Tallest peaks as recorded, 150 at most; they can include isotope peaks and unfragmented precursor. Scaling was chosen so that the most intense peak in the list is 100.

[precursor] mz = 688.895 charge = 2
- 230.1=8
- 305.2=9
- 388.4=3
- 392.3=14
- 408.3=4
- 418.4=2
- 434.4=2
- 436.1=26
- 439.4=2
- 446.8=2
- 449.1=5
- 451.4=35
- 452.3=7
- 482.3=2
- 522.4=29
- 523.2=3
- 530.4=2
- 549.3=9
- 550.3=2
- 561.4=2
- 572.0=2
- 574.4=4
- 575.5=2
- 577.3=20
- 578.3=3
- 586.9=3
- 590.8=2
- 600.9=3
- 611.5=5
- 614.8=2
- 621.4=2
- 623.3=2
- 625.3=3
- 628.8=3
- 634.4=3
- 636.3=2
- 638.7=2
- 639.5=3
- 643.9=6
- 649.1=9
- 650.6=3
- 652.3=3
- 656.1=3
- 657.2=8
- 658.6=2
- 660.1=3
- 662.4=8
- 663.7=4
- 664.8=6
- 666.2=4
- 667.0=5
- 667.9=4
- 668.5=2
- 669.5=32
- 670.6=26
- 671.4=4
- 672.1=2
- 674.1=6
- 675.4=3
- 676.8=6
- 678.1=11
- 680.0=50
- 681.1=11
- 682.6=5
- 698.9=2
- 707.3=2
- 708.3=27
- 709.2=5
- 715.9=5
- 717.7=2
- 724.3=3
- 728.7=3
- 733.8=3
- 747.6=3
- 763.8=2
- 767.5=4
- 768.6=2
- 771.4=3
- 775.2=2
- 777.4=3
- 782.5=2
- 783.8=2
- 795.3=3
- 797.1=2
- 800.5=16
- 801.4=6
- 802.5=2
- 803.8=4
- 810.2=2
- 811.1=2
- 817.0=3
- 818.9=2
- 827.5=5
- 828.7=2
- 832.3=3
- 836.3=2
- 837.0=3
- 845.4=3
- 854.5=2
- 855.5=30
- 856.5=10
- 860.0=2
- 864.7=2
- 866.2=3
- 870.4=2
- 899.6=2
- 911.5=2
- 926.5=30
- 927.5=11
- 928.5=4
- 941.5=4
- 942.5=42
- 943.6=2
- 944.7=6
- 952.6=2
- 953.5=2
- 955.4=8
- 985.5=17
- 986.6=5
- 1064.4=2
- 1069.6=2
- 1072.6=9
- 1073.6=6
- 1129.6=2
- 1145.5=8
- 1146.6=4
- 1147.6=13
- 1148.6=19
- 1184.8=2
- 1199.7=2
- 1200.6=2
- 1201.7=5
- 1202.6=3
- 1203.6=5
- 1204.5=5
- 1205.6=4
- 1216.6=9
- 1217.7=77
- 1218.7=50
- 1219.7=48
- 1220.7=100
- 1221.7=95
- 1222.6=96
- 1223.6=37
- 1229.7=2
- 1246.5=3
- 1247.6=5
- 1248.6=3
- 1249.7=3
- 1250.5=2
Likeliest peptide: (tmtpro)-SGQMFAK(tmtpro)
Probability: 0.99
Formula: C49[13C]14H103N11[15N]4O16S | Calculated monoisotopic mass: 1375.7779 Da | Matched intensity: 26% | Cleavages seen: 5 of 6 | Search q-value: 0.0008 | Precursor neutral mass: 1375.775 Da
Fragment matches:
392.3	b1
451.4	y1
452.3	y1 isotope
522.4	y2
523.2	y2 isotope
549.3	a3
577.3	b3
578.3	b3 isotope
669.5	y3
680.0	prec-H2O++
708.3	b4
709.2	b4 isotope
800.5	y4
801.4	y4 isotope
855.5	b5
856.5	b5 isotope
911.5	y5-NH3
926.5	b6
927.5	b6 isotope
985.5	y6
986.6	y6 isotope

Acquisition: Taxon: Homo sapiens. The protease here was trypsin. MS instrument: Orbitrap Fusion | fragmentation: CID. MS2 resolution: low (0.5 m/z tolerance).